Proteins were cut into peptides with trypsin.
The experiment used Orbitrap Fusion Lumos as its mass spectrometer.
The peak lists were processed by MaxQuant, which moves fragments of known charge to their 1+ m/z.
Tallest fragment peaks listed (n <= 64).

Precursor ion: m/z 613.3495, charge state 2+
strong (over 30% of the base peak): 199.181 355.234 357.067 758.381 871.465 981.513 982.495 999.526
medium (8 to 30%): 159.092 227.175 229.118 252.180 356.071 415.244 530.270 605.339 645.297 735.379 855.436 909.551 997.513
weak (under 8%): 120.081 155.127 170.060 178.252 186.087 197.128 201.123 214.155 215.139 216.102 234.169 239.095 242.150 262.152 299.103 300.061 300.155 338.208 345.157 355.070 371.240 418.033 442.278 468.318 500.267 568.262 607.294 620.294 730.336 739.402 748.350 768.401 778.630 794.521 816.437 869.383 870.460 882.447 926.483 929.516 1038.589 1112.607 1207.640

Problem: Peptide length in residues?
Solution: 10 residues long.

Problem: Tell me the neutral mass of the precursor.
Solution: Neutral mass: 1224.684 Da; formula: (m/z − 1.00728) × 2.

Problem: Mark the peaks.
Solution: 155.127 [y1+ +K(+8)]; 252.180 [y2+ +P]; 415.244 [y3+ +Y]; 530.270 [y4+ +D]; 645.297 [y5+ +D]; 758.381 [y6+ +L]; 871.465 [y7+ +L]; 999.526 [y8+ +Q]; 500.267 [y8++]; 1112.607 [y9+ +I]; 227.175 [b2+ +II]; 355.234 [b3+ +Q]; 468.318 [b4+ +L]; 234.169 [y2-H2O+]; 981.513 [y8-H2O+]; 982.495 [y8-NH3+]; 338.208 [b3-NH3+]; 199.181 [a2+]; 201.123 [LD-CO internal]; 214.155 [IQ-CO internal]; 229.118 [LD internal]; 242.150 [IQ internal]

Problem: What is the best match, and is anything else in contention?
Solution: IIQLLDDYPK(+8) (0.99)

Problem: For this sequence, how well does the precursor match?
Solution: The expected m/z is 613.3495, making the error -0.1 ppm.

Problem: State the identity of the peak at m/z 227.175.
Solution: The ion b2+ gives the peak at m/z 227.175; it corresponds to the first 2 residues (II), charge 1+.